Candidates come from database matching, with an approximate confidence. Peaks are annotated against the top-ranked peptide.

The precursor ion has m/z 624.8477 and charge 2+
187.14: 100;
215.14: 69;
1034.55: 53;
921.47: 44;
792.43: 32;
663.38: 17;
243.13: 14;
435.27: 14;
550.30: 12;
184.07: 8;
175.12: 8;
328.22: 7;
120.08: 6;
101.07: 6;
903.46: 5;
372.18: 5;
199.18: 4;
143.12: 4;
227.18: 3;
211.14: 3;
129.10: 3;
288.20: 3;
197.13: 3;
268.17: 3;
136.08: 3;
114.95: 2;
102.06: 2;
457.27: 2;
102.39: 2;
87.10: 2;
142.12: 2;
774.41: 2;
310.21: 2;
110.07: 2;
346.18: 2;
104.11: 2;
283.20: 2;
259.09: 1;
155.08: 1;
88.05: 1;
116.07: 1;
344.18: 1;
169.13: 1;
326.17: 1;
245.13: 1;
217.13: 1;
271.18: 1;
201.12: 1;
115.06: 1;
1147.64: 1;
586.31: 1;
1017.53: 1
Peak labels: y1 at 175.12, y2 at 288.20, y3 at 435.27, y4 at 550.30, y5 at 663.38, y6 at 792.43, y7 at 921.47, y8 at 1034.55, y9 at 1147.64, b2 at 215.14, b3 at 328.22, b4 at 457.27, b5 at 586.31, y2-NH3 at 271.18, y6-H2O at 774.41, y7-H2O at 903.46, y8-NH3 at 1017.53, b2-H2O at 197.13, b3-H2O at 310.21, a2 at 187.14, LL-CO internal at 199.18, LL internal at 227.18, LE internal at 243.13, EE internal at 259.09, LEE internal at 372.18, Imm-E at 102.06, Imm-F at 120.08
Match: TLLEEIDFLR - confident
Monoisotopic mass: 1247.6762 Da
Precursor mass error: +3.8 ppm
Explained intensity: 88%
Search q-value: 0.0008
From protein: Intermediate filament protein ifa-1 (ifa-1, P90901)
Residues: 237-246
Organism: Caenorhabditis elegans
Observed mass: 1247.681 Da
Residues the ladder does not order: none

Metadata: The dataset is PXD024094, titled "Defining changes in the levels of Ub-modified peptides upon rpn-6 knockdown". Sample species: Caenorhabditis elegans. The peptides result from digestion with trypsin. Fragmentation was carried out by HCD, with Q Exactive HF as the instrument.